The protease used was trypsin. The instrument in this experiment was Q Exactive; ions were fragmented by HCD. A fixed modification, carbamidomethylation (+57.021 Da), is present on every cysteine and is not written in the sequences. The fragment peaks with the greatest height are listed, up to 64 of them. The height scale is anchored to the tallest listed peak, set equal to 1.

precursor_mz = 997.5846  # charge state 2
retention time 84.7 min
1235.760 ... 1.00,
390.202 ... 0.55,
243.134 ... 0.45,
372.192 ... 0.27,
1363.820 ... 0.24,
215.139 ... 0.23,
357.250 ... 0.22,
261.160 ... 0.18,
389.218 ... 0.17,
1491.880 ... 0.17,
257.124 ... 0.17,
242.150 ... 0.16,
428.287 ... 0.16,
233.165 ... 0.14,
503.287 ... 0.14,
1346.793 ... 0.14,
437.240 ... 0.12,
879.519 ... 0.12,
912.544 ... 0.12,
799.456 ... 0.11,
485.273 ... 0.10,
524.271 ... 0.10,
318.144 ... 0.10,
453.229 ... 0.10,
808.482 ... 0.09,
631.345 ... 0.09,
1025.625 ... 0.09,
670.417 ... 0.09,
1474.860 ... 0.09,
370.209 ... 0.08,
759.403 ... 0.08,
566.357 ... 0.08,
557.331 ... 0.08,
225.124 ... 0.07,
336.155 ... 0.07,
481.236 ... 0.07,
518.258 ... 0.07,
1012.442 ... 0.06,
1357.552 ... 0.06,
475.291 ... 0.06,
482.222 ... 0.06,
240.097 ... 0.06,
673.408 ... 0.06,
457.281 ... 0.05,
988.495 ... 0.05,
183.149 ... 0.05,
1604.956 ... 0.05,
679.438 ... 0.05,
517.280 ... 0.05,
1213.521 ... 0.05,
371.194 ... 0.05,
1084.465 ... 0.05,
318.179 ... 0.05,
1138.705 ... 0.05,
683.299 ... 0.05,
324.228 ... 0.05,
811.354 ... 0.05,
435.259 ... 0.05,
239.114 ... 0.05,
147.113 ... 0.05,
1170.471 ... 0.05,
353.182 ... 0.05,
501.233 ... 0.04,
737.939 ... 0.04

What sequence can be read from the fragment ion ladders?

The 2+ precursor ion, m/z 997.5846, has neutral mass 1993.155 Da.

y ladder, read from the C-terminal end, beginning with water plus a proton (19.018):
y1 147.113: +128.095 = K
y3 357.250: +210.137 = tentatively L/I + P, order unknown
y4 428.287: +71.037 = A
y5 557.331: +129.044 = E
y6 670.417: +113.086 = L/I
y7 799.456: +129.039 = E
y8 912.544: +113.088 = L/I
y9 1025.625: +113.081 = L/I
y10 1138.705: +113.080 = L/I
y11 1235.760: +97.055 = P
y12 1363.820: +128.060 = Q
y13 1491.880: +128.060 = Q
y14 1604.956: +113.076 = L/I
The gap from the last y ion to the whole peptide (MH+) is 389.21, which corresponds to a gap (residues unknown)

b series (read from the N-terminus; start 1.007, a proton):
b2 243.134: +242.127 = tentatively E + L/I, or K + N, order unknown
b3 390.202: +147.068 = F
b4 503.287: +113.085 = L/I
b5 631.345: +128.058 = Q
b6 759.403: +128.058 = Q

Together the steps give [gap 242.127]FLQQPLLLELEA[gap 210.137]K, with each open stretch written as its mass. L stands for leucine or isoleucine, which have the same mass.

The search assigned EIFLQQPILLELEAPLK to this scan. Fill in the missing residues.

242.127 Da is EI, whose residues add up to 242.127.
210.137 Da is PL, whose residues add up to 210.137.
The whole peptide comes to 1993.150 Da, against 1993.155 measured.

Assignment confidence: 99%
Assignments: 147.113 [y1] | 215.139 [a2] | 225.124 [b2-H2O] | 233.165 [int(IF-CO)] | 242.150 [int(LQ)] | 243.134 [b2] | 257.124 [int(QQ)] | 261.160 [int(IF)] | 324.228 [int(PIL)] | 357.250 [y3] | 370.209 [int(LQQ)] | 372.192 [b3-H2O] | 389.218 [int(FLQ)] | 390.202 [b3] | 428.287 [y4] | 475.291 [a4] | 485.273 [b4-H2O] | 503.287 [b4] | 517.280 [int(FLQQ)] | 557.331 [y5] | 566.357 [int(PILLE)] | 631.345 [b5] | 670.417 [y6] | 673.408 [y12-H2O(2+)] | 679.438 [int(PILLEL)] | 759.403 [b6] | 799.456 [y7] | 912.544 [y8] | 1025.625 [y9] | 1138.705 [y10] | 1235.760 [y11] | 1346.793 [y12-NH3] | 1363.820 [y12] | 1474.860 [y13-NH3] | 1491.880 [y13] | 1604.956 [y14]